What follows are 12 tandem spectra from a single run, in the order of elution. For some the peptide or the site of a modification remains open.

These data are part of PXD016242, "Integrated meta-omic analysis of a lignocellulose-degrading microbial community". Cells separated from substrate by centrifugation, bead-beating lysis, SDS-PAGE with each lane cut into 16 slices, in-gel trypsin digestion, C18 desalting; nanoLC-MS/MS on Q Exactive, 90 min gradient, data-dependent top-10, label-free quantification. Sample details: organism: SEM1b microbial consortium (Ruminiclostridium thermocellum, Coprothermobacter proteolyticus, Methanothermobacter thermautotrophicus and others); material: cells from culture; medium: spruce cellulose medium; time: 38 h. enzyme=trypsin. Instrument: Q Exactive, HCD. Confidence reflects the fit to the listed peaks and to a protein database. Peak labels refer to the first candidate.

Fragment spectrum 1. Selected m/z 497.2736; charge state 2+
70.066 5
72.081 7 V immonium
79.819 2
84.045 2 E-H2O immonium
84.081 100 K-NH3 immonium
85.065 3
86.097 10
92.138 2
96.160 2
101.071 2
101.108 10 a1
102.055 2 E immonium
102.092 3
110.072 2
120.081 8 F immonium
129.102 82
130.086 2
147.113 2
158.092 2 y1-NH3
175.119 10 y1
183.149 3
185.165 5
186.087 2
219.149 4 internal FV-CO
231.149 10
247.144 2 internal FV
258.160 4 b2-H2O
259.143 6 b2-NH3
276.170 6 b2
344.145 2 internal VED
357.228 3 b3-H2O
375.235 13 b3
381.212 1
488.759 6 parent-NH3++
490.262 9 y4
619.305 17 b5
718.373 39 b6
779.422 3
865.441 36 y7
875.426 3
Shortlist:
- KFVEDVTR (99%)
Mass error: +3.6 ppm | Species: Acetivibrio thermocellus

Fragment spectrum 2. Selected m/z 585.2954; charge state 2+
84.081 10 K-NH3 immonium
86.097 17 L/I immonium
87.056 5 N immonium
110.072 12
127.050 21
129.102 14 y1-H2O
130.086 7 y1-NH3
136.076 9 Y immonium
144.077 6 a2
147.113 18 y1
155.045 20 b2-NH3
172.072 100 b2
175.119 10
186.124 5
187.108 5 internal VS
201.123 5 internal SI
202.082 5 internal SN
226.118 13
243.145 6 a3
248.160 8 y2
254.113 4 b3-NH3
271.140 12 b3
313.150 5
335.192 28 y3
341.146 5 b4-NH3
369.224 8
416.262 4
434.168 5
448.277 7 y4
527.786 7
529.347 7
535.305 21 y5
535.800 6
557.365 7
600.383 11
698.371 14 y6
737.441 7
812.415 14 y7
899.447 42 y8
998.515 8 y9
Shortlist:
- GNVSNYSISTK (99%)
Mass error: +3.3 ppm | Species: Acetivibrio thermocellus

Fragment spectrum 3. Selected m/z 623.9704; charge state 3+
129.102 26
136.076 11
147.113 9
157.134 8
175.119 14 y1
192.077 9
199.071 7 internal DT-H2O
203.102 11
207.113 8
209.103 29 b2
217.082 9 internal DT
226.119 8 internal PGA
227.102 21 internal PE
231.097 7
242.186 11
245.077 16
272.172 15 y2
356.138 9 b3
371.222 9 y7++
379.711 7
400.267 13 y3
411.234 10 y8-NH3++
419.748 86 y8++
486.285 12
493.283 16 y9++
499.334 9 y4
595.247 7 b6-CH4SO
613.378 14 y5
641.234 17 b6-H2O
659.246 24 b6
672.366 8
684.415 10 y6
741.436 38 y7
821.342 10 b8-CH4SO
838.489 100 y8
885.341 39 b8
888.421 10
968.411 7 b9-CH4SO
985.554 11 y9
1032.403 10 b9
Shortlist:
- AHM(+15.99)DTSPEFPGANVKPR (99%)
Mass error: +2.9 ppm | Species: Coprothermobacter proteolyticus

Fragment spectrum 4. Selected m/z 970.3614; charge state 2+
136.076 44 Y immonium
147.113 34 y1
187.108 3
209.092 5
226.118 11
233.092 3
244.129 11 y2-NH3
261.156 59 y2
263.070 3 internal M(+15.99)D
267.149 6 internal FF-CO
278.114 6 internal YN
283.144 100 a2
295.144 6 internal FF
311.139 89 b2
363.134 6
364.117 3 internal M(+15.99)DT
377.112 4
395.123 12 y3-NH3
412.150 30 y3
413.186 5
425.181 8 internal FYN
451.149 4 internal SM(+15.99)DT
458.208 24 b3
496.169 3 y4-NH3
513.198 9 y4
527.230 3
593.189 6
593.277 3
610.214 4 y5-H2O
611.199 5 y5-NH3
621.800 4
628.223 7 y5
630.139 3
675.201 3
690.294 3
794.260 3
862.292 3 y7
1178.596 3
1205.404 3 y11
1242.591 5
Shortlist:
- YFFYNGGNDSM(+15.99)DTC(+47.98)NK (90%)
Mass error: +2.4 ppm

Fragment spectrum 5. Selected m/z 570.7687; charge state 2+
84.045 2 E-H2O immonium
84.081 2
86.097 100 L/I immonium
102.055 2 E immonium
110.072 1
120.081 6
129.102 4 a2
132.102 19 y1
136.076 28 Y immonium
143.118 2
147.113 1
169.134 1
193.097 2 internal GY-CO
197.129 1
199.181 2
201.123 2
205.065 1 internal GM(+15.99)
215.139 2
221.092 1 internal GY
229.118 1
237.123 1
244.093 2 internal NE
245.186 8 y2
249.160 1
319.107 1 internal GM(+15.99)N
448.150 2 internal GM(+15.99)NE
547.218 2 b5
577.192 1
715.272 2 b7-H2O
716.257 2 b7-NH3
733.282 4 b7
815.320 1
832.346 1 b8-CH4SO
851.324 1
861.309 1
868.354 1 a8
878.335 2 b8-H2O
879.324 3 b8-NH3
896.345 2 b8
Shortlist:
- VGM(+15.99)NEEGYIL (65%)

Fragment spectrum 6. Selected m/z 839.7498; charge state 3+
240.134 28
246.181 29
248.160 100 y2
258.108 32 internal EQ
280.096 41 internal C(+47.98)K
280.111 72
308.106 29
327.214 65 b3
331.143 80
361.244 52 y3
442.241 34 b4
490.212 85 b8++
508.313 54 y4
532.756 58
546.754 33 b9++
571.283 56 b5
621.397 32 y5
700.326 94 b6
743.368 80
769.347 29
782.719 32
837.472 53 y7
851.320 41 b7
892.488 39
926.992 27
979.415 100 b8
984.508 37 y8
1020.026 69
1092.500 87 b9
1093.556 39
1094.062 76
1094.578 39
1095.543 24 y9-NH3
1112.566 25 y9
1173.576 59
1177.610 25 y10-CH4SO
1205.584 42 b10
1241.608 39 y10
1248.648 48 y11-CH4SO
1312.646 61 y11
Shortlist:
- GLRDEEC(+47.98)KLLAEQM(+15.99)SELFITK (90%)
Mass error: +5.4 ppm | Species: Coprothermobacter proteolyticus

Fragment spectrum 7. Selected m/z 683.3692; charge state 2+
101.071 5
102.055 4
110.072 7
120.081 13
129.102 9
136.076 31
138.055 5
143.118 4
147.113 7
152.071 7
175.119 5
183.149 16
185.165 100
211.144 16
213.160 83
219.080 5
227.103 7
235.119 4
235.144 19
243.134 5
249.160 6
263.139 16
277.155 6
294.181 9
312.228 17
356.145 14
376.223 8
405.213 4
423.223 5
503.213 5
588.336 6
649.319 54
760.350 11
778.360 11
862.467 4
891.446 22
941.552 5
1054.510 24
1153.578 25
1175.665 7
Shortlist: unassigned

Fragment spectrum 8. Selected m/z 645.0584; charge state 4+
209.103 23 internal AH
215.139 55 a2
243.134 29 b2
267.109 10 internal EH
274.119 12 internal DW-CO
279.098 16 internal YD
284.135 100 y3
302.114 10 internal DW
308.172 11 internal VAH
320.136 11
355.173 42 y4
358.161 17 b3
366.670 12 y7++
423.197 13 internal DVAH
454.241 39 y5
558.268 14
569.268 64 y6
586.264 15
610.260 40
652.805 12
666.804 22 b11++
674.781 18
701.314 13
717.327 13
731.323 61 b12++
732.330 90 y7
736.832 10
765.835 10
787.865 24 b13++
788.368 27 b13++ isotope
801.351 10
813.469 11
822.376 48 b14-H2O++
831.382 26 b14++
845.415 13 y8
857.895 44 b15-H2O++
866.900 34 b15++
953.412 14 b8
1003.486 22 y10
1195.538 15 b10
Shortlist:
- IEDWASHNIEHEISAIYDVAHGA (99%)
Mass error: +4.4 ppm | Species: Acetivibrio thermocellus

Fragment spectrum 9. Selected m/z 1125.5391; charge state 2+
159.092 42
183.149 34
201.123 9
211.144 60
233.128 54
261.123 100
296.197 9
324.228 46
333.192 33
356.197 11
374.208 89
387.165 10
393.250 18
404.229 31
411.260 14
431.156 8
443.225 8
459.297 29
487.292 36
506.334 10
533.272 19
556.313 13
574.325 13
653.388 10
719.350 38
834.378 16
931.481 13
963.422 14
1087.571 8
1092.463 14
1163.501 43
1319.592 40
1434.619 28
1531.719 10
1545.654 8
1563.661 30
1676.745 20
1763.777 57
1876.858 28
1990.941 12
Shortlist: unidentified

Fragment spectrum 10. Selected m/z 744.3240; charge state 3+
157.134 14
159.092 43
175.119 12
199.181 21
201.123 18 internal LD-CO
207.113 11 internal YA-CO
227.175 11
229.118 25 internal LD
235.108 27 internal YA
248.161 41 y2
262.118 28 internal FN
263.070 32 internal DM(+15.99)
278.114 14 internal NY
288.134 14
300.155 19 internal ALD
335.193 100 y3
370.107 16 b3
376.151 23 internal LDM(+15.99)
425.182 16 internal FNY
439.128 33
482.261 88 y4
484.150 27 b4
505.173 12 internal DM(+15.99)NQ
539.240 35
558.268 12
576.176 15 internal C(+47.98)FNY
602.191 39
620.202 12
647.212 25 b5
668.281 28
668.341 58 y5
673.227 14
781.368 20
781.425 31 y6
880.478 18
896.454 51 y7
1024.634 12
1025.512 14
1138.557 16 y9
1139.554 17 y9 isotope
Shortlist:
- AC(+47.98)FNYALDM(+15.99)NQDLWFSTK (85%)
Mass error: +6.9 ppm | Species: Acetivibrio thermocellus

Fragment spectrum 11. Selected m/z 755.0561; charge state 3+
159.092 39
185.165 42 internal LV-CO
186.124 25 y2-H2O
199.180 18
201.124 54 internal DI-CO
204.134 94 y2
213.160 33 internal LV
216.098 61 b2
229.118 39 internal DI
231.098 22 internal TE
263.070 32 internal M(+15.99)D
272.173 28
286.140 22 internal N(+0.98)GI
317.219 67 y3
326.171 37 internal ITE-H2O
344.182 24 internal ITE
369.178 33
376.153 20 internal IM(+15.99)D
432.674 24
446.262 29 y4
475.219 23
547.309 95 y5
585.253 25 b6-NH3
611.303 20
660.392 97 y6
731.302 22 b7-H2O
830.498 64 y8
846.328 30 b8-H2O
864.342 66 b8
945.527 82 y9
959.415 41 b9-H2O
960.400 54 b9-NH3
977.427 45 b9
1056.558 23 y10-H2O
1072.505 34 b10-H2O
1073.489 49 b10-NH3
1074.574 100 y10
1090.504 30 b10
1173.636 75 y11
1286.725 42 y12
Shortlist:
- TNTN(+0.98)GIM(+15.99)DILVEDGIITEIGK (95%)
Mass error: +7.2 ppm | Species: Acetivibrio thermocellus

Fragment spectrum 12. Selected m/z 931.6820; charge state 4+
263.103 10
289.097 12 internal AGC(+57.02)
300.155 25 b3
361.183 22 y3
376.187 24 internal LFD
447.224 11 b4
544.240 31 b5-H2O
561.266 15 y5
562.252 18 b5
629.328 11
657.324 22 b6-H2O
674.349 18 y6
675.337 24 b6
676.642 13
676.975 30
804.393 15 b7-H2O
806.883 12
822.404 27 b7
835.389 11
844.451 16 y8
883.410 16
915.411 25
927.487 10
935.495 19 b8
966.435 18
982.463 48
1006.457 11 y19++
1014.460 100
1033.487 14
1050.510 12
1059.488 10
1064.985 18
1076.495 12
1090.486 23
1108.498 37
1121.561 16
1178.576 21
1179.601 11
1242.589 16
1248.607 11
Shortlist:
- EGLFDIFIEAGC(+57.02)AVSTPTC(+57.02)GPC(+57.02)LGGHMGILAEGER isolated at M+2 (90%)
Species: Thermoclostridium stercorarium